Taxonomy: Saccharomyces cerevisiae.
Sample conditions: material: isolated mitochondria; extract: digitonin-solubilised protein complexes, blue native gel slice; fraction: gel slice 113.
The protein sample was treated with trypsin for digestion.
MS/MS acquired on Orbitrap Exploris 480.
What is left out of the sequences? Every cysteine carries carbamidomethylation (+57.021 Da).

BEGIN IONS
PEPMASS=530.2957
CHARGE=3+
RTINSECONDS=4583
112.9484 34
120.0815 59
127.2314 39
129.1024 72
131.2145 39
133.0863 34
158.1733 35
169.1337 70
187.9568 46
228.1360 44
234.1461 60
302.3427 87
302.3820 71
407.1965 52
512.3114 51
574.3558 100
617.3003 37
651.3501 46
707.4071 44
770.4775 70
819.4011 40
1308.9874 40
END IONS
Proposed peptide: KYDLNQGPVGGLLSK, fairly high
Chemical formula: C71H117N19O22; Calculated monoisotopic mass: 1587.8621 Da; Intensity explained: 41%; From protein: Cytochrome c mitochondrial import factor CYC2 (CYC2, P38909); Order not shown by the fragments: K1-D3, L4-G7, P8-V9, G10-L13, S14-K15
Ions assigned: y2 234.1461 | y6 574.3558 | y8 770.4775 | b3 407.1965 | b7 819.4011 | y1-18 129.1024 | b5-17 617.3003 | GGL internal 228.1360